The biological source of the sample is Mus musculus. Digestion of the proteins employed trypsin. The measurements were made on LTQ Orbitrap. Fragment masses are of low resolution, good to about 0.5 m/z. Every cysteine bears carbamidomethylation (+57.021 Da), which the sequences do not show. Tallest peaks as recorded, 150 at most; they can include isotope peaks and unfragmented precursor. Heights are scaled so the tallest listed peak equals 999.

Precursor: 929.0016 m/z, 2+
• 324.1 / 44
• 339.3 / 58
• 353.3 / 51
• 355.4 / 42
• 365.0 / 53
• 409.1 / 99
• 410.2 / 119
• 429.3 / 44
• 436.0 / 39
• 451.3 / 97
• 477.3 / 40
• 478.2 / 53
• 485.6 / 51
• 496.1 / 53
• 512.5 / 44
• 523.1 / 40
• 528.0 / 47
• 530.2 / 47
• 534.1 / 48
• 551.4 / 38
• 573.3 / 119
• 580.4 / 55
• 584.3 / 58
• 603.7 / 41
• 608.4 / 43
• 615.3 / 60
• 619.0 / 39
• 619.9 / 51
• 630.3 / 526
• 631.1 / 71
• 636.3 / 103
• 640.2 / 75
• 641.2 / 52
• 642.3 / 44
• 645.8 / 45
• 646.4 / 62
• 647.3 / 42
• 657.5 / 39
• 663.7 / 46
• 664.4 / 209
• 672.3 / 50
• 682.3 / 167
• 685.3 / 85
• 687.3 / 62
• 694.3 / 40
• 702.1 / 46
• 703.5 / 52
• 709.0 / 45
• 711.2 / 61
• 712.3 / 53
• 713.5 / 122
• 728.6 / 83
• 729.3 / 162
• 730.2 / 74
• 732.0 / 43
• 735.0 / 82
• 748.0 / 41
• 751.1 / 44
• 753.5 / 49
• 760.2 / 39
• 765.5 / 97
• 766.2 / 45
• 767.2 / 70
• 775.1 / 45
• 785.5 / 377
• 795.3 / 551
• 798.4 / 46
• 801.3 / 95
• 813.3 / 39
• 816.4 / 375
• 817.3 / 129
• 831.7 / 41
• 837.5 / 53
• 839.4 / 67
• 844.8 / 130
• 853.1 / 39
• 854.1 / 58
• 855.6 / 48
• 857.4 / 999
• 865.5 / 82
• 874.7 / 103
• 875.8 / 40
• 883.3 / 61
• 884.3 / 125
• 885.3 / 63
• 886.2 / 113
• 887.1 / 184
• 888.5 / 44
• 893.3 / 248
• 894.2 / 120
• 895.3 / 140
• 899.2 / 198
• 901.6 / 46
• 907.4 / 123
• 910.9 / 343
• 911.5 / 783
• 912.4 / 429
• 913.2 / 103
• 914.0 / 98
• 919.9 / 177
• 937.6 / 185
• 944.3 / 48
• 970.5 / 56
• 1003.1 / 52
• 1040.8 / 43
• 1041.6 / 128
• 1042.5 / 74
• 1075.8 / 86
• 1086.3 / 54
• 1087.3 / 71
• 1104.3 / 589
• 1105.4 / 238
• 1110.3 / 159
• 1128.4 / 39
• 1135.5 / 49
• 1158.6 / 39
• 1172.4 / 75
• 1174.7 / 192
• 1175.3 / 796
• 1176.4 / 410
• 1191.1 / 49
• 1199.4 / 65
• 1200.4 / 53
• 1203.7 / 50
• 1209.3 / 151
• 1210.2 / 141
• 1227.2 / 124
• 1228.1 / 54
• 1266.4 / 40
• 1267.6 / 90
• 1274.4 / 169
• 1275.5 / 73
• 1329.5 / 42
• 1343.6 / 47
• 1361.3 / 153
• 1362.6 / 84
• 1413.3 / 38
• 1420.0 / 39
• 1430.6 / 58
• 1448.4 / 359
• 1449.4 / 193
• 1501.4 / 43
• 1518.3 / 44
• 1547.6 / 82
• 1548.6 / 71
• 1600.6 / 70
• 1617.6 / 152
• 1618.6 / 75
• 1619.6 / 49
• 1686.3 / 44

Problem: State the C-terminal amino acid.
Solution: The residue is lysine (K).

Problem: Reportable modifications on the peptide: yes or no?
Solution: Yes. Reportable: a heavy SILAC label on K19.

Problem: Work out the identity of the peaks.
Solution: [(410.2, "y4"), (573.3, "y5 +Y"), (630.3, "y6 +G"), (729.3, "y7 +V"), (816.4, "y8 +S"), (887.1, "y9 +A"), (944.3, "y10 +G"), (1104.3, "y11 +C"), (1175.3, "y12 +A"), (1274.4, "y13 +V"), (1361.3, "y14 +S"), (1448.4, "y15 +S"), (1547.6, "y16 +V"), (409.1, "b4"), (496.1, "b5 +S"), (682.3, "b7 +SV"), (1128.4, "b12"), (1227.2, "b13 +V"), (1617.6, "b17"), (711.2, "y7-H2O"), (1086.3, "y11-H2O"), (1087.3, "y11-NH3"), (478.2, "b5-H2O"), (895.3, "b9-H2O"), (1110.3, "b12-H2O"), (1209.3, "b13-H2O"), (1266.4, "b14-H2O"), (919.9, "parent-H2O 2+"), (631.1, "y6 isotope"), (730.2, "y7 isotope"), (817.3, "y8 isotope"), (1105.4, "y11 isotope"), (1176.4, "y12 isotope"), (1210.2, "b13-H2O isotope"), (1228.1, "b13 isotope"), (1275.5, "y13 isotope"), (1449.4, "y15 isotope"), (1548.6, "y16 isotope"), (1618.6, "b17 isotope")]

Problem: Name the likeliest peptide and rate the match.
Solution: LPVVSSVACGASVGYAVSK[Label:13C(6)]
How sure: almost certain

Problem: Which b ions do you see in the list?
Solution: b4, b5, b7, b12, b13 and b17.

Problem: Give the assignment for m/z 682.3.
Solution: The signal at m/z 682.3 is annotated b7: the first 7 residues (LPVVSSV), charge 1+.

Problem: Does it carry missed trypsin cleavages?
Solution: No missed sites.

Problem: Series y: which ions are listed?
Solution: y4, y5, y6, y7, y8, y9, y10, y11, y12, y13, y14, y15 and y16.